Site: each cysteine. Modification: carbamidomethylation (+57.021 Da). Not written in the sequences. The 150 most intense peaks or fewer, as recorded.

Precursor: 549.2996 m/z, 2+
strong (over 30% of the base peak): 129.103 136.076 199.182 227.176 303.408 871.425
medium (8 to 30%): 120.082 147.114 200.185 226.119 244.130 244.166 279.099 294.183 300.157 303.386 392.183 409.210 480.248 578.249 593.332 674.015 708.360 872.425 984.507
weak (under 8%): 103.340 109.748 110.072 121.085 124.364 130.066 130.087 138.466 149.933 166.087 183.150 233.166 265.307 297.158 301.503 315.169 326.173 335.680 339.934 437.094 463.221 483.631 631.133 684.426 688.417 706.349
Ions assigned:
y1 +F 166.087
y2 +K 294.183
y3 +D 409.210
y4 +A 480.248
y5 +L 593.332
y6 +D 708.360
y7 +Y 871.425
y8 +L 984.507
b2 +LL 227.176
y3-NH3 392.183
y4-NH3 463.221
a2 199.182
int(DK) 244.130
int(YD) 279.099
int(DLA) 300.157
int(ADK) 315.169
immonium F 120.082
immonium Y 136.076
immonium F M+1 121.085
a2 M+1 200.185
y7 M+1 872.425
Sequence: LLYDLADKF (0.99)
Theoretical neutral mass: 1096.5805 Da
Intensity explained: 62%
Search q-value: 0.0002
Protein: LD07532p (wal, Q7KLW5)
Protein positions: 243-251
Stretches of unproven order: none

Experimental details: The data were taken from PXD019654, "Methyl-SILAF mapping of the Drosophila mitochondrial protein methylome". The biological source of the sample is Drosophila melanogaster. Digestion: trypsin. Precursors were fragmented using HCD.